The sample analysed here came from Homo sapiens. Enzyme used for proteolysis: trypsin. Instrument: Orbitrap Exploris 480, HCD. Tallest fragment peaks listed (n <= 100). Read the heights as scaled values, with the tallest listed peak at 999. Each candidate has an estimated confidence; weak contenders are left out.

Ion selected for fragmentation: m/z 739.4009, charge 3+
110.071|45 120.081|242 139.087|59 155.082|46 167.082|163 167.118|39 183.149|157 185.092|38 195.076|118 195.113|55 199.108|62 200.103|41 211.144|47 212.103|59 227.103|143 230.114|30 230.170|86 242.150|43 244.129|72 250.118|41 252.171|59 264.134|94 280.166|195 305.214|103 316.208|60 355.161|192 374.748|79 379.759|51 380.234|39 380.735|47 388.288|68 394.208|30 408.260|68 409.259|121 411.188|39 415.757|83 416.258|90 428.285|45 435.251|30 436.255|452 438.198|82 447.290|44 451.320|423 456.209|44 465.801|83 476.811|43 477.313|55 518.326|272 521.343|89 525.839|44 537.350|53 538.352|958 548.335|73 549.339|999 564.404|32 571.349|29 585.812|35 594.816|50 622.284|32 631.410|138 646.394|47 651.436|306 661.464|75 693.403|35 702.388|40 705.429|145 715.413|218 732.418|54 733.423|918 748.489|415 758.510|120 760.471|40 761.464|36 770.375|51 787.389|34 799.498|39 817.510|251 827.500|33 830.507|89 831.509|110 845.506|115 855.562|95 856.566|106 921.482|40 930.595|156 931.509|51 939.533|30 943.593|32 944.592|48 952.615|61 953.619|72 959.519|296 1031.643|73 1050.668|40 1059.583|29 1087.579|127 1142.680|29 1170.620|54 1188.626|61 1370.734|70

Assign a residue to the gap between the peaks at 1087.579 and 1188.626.
The observed gap, 101.047, agrees with the residue mass of threonine (T), 101.048.

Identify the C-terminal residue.
That is lysine (K).

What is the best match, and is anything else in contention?
[TMTpro]-MLPSPEQTLS[Phospho]PLSK[TMTpro] - 99%

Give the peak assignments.
451.320 y1; 538.352 y2; 651.436 y3; 748.489 y4; 374.748 y4 2+; 436.255 b1; 549.339 b2; 646.394 b3; 733.423 b4; 959.519 b6; 1087.579 b7; 1188.626 b8; 817.510 y5-H3PO4; 409.259 y5-H3PO4 2+; 930.595 y6-H3PO4; 465.801 y6-H3PO4 2+; 1031.643 y7-H3PO4; 693.403 y10-H3PO4 2+; 715.413 b4-H2O; 1170.620 b8-H2O; 1370.734 b10-H3PO4; 408.260 a1; 521.343 a2; 705.429 a4; 1059.583 a7; 167.082 PS-H2O internal; 183.149 LP-CO internal; 185.092 PS internal; 199.108 PE-CO internal; 211.144 LP internal; 212.103 QT-H2O internal; 227.103 PE internal; 230.114 QT internal; 355.161 PEQ internal; 411.188 PSPE internal; 456.209 PEQT internal; 305.214 cleaved tag

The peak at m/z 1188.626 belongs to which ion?
m/z 1188.626: b8, the first 8 residues (MLPSPEQT), charge 1+.

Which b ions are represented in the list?
b1, b2, b3, b4, b6, b7 and b8.

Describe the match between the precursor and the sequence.
The computed m/z is 739.4013; the error is therefore -0.5 ppm.